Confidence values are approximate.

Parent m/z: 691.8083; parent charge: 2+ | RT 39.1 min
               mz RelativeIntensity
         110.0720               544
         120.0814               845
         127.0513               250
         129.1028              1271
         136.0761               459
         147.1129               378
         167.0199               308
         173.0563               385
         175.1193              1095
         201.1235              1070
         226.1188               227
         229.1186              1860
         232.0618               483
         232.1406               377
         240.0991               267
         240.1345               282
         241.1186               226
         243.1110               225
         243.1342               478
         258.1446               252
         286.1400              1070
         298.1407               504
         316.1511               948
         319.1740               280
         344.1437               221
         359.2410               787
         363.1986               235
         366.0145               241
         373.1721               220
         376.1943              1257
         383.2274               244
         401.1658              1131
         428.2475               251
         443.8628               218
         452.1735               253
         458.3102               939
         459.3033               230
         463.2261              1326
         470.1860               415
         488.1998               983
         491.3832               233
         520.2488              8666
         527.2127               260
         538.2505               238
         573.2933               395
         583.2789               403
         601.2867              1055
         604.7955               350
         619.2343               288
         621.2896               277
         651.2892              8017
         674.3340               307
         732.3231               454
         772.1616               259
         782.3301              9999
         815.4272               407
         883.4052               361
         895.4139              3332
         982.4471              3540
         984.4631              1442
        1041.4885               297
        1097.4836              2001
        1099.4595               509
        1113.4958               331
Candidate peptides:
#1 GDLDSLMMGSGSGR | 99%
PTMs: none | Elemental formula: C53H91N17O22S2 | Monoisotopic mass: 1381.5966 Da | Protein: TLD domain-containing protein 2 (TLDC2, A0PJX2) | Residues: 160-173 | Residues whose order the peaks leave open: G1-D2
Annotated peaks:
b2	173.06
y1	175.12
internal-SL	201.12
internal-DL	229.12
y2	232.14
a3	258.14
b3	286.14
internal-LDS-H2O	298.14
internal-LDS	316.15
y3	319.17
internal-DLD	344.14
a4	373.17
y4	376.19
b4	401.17
y5	463.23
b5-H2O	470.19
b5	488.20
y6	520.25
a6	573.29
b6-H2O	583.28
b6	601.29
y7	651.29
b7	732.32
y8	782.33
y9	895.41
y10	982.45
y11	1097.48

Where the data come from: Sample species: Homo sapiens. Enzyme: trypsin. Dissociation method: HCD.